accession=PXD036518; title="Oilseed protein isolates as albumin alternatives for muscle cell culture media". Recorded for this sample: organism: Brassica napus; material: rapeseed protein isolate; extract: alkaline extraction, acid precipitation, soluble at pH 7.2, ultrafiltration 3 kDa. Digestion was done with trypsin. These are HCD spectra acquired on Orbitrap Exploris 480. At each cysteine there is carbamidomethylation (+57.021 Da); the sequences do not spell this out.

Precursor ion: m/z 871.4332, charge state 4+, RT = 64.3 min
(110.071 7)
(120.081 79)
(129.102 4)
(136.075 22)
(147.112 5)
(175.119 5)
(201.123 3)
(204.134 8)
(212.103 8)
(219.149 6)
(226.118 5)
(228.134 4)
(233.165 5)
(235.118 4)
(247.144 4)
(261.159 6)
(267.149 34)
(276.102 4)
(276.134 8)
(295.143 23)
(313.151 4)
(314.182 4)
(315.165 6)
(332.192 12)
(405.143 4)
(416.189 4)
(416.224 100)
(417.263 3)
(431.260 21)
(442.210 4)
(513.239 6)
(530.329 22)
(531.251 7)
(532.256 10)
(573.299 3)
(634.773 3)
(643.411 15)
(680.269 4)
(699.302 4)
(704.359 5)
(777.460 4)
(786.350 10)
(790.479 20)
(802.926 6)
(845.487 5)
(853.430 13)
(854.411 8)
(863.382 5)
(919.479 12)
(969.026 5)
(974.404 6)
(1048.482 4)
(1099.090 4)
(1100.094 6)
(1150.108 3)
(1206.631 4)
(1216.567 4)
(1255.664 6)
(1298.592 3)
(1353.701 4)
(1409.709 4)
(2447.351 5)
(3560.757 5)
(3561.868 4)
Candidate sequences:
1. FFFQEM[+15.9949]QPNTFLVPHHLDADYVFLVVQGK (0.99)
Mods: oxidation on M6
Molecular formula: C166H236N38O43S
Precursor mass error: -3.8 ppm
Bonds covered: 14 of 28
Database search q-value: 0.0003
Taxon: Brassica napus
Measured neutral mass: 3481.704 Da
Order not shown by the fragments: Q4-Q7, N9-T10, F11-V13, P14-L17, D18-V22
Matched peaks:
- 110.07: imm H
- 120.08: imm F
- 129.10: y1-18
- 136.08: imm Y
- 147.11: y1
- 204.13: y2
- 212.10: int. PN
- 219.15: int. VF-28
- 226.12: int. QP
- 228.13: int. VQ
- 233.17: int. FL-28
- 235.12: int. PH
- 247.14: int. VF
- 261.16: int. FL
- 267.15: a2
- 276.10: int. M[+15.9949]Q
- 276.13: int. FQ
- 295.14: b2
- 313.15: int. PNT
- 314.18: y3-18
- 315.17: y3-17
- 332.19: y3
- 405.14: int. QEM[+15.9949]
- 431.26: y4
- 442.21: b3
- 530.33: y5
- 573.30: int. PNTFL
- 643.41: y6
- 790.48: y7
- 919.48: y16^2
- 974.40: b7
- 1099.09: y19^2
- 1206.63: y21^2
- 1353.70: y12